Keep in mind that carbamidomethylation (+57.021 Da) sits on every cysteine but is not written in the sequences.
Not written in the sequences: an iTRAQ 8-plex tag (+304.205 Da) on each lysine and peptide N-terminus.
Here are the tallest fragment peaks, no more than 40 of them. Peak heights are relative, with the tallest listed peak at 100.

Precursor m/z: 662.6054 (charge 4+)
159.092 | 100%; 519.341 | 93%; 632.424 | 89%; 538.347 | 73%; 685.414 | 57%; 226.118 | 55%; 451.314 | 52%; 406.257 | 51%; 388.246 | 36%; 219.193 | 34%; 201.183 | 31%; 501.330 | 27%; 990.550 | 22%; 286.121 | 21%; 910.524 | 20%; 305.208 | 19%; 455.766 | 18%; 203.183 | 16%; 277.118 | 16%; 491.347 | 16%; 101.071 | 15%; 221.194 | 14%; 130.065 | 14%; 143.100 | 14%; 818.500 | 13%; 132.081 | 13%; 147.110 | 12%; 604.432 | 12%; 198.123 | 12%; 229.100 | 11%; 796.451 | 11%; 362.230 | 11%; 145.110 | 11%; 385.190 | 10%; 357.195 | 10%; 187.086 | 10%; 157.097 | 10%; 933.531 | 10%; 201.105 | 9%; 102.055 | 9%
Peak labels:
imm. W 159.09
b2 519.34
b3 632.42
y2 538.35
y3 685.41
int(PQ) 226.12
y1 451.31
b1 406.26
b2-H2O 501.33
b6 990.55
int(GPM) 286.12
y5 910.52
whole tag 305.21
y5++ 455.77
int(FE) 277.12
a2 491.35
imm. Q 101.07
b4 818.50
a3 604.43
int(PQ-CO) 198.12
int(PM) 229.10
y4-NH3 796.45
int(PMGV) 385.19
int(GV) 157.10
b5 933.53
int(PM-CO) 201.11
imm. E 102.06
First choice: TIIWN[Deamidated]GPMGVFESPQFSK, probability 99%
Theoretical neutral mass: 2646.3977 Da
Precursor mass error: -2.0 ppm
Intensity explained: 79%
Backbone bonds with an ion: 10 of 17
Residues whose order the peaks leave open: P7-S13, P14-Q15

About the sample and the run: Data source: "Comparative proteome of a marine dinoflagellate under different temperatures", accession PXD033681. Sample source (organism): Prorocentrum donghaiense. Cleaved with trypsin. The fragmentation method was HCD, and the measurements were made on Q Exactive.